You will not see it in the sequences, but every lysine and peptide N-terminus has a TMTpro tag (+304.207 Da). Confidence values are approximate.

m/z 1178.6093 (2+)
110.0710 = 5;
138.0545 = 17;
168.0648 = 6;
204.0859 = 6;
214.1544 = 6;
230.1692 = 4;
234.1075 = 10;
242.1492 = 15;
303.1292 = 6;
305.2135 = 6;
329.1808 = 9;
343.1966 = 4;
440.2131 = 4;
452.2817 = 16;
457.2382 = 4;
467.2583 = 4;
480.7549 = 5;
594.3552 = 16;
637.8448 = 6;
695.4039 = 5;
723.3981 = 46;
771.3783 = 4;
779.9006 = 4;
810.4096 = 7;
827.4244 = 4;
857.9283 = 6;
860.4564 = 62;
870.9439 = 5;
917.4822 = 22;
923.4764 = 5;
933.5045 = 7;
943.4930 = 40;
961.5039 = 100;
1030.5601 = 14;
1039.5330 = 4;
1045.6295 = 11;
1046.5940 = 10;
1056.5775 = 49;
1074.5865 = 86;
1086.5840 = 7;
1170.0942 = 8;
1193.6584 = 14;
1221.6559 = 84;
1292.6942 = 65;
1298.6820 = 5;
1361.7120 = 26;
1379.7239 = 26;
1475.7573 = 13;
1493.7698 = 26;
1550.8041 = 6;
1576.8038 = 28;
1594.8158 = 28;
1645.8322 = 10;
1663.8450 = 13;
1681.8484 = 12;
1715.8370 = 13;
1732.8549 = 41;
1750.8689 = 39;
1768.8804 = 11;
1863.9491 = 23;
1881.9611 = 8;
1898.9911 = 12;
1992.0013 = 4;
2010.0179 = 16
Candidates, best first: {"FAAEHTIFASNTSSLQITN": "secure"}
PTMs: only the fixed ones | Elemental formula: C98[13C]7H163N25[15N]2O34 | Monoisotopic mass: 2355.2031 Da | Precursor error: +0.4 ppm | Explained intensity: 81% | Bonds covered: 16 of 18 | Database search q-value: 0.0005 | Protein: Hydroxyacyl-coenzyme A dehydrogenase, mitochondrial (Hadh, Q61425) | Location: 137-155 | Taxon: Mus musculus | Order not shown by the fragments: T18-N19
Marked peaks:
110.0710 = 5 immonium H;
138.0545 = 17 ?;
168.0648 = 6 ?;
204.0859 = 6 ?;
214.1544 = 6 int. LQ-CO;
230.1692 = 4 ?;
234.1075 = 10 y2;
242.1492 = 15 int. LQ;
303.1292 = 6 int. SNT;
305.2135 = 6 tag ion;
329.1808 = 9 y3-H2O;
343.1966 = 4 int. QIT;
440.2131 = 4 ?;
452.2817 = 16 b1;
457.2382 = 4 y4-H2O;
467.2583 = 4 ?;
480.7549 = 5 ?;
594.3552 = 16 b3;
637.8448 = 6 b9-H2O(2+);
695.4039 = 5 a4;
723.3981 = 46 b4;
771.3783 = 4 ?;
779.9006 = 4 ?;
810.4096 = 7 ?;
827.4244 = 4 ?;
857.9283 = 6 ?;
860.4564 = 62 b5;
870.9439 = 5 ?;
917.4822 = 22 ?;
923.4764 = 5 ?;
933.5045 = 7 a6;
943.4930 = 40 b6-H2O;
961.5039 = 100 b6;
1030.5601 = 14 ?;
1039.5330 = 4 ?;
1045.6295 = 11 ?;
1046.5940 = 10 a7;
1056.5775 = 49 b7-H2O;
1074.5865 = 86 b7;
1086.5840 = 7 ?;
1170.0942 = 8 prec-NH3(2+);
1193.6584 = 14 a8;
1221.6559 = 84 b8;
1292.6942 = 65 b9;
1298.6820 = 5 ?;
1361.7120 = 26 b10-H2O;
1379.7239 = 26 b10;
1475.7573 = 13 b11-H2O;
1493.7698 = 26 b11;
1550.8041 = 6 ?;
1576.8038 = 28 b12-H2O;
1594.8158 = 28 b12;
1645.8322 = 10 ?;
1663.8450 = 13 b13-H2O;
1681.8484 = 12 b13;
1715.8370 = 13 ?;
1732.8549 = 41 ?;
1750.8689 = 39 b14-H2O;
1768.8804 = 11 b14;
1863.9491 = 23 b15-H2O;
1881.9611 = 8 b15;
1898.9911 = 12 ?;
1992.0013 = 4 b16-H2O;
2010.0179 = 16 b16

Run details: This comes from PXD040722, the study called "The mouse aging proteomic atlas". The sample analysed here came from Mus musculus. Experimental condition: strain: C57BL/6J; genotype: wild type; mixed in run: ages 6, 15, 24 and 30 months. Enzyme used for proteolysis: trypsin. Spectra were acquired on Orbitrap Fusion Lumos.